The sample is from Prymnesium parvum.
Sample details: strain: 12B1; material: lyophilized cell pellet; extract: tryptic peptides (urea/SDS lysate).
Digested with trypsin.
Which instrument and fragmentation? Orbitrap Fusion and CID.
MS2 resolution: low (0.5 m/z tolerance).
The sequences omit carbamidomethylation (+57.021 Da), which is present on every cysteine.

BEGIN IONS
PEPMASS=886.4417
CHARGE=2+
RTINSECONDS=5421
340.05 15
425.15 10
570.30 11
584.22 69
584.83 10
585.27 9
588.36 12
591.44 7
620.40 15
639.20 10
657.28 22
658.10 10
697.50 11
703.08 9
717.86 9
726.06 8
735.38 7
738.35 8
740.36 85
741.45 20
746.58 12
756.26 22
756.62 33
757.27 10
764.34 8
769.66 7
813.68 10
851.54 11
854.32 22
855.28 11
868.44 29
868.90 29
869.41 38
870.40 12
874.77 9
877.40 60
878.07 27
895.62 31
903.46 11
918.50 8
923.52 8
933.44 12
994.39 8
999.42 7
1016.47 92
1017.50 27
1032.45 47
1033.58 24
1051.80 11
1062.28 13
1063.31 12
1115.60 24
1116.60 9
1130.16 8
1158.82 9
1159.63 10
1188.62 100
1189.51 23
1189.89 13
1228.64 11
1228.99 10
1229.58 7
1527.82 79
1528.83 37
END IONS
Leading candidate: TDEVVLVFERPNQPE (prob. 99%)
Modified residues: none
Molecular formula: C78H122N20O27
Calculated mass: 1770.8788 Da
Precursor mass error: -5.6 ppm
Share of listed intensity explained: 61%
Bond coverage: 7 of 14
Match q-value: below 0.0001
From protein: Photosystem II reaction center Psb28 protein (AB1Y20_000943, A0AB34K9T3)
Location: 167-181
Species: Prymnesium parvum
Measured neutral mass: 1770.869 Da
Labelled peaks: 1188.62 -> b10 | 1016.47 -> y8 | 740.36 -> y6 | 1527.82 -> b13 | 584.22 -> y5 | 877.40 -> precursor-H2O^2+ | 1032.45 -> b9 | 869.41 -> y7 | 1528.83 -> b13 isotope | 1017.50 -> y8 isotope | 1115.60 -> y9 | 1033.58 -> b9 isotope | 1189.51 -> b10 isotope | 657.28 -> b6 | 741.45 -> y6 isotope | 870.40 -> y7 isotope | 903.46 -> b8 | 1228.64 -> y10 | 658.10 -> b6 isotope | 1116.60 -> y9 isotope | 738.35 -> b7-H2O | 764.34 -> b13^2+ | 769.66 -> y13-H2O^2+ | 999.42 -> y8-NH3